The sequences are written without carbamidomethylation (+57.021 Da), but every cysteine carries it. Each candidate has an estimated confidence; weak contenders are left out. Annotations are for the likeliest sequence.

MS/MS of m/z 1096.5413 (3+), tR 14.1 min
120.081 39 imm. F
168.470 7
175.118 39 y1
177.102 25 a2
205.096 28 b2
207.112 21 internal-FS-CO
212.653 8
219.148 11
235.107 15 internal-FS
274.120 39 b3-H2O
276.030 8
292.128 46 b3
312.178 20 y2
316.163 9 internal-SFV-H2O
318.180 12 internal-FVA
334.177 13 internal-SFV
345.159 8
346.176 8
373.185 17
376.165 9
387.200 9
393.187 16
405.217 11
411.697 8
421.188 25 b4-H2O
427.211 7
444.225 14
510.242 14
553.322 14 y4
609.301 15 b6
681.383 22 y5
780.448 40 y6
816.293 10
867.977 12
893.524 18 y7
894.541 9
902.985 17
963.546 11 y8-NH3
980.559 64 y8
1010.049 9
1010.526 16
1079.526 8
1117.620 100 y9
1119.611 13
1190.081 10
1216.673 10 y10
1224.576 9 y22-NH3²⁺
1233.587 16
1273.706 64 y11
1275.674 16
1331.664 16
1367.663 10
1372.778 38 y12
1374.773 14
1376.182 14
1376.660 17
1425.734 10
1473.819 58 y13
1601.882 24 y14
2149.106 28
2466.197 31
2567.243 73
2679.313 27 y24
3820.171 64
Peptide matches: {"GFSFVAITSDDESQAMQTVGVHSIVQQLHR": "secure, 98%"}
PTMs: none
Elemental formula: C142H223N41O47S
Monoisotopic mass: 3286.6041 Da
Mass error: -0.6 ppm
Share of listed intensity explained: 60%
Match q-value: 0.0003
Neutral mass: 3286.602 Da

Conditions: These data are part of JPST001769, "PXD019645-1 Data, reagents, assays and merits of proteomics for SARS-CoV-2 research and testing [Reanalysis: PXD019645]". Digestion protease: trypsin. The data come from Orbitrap Fusion Lumos.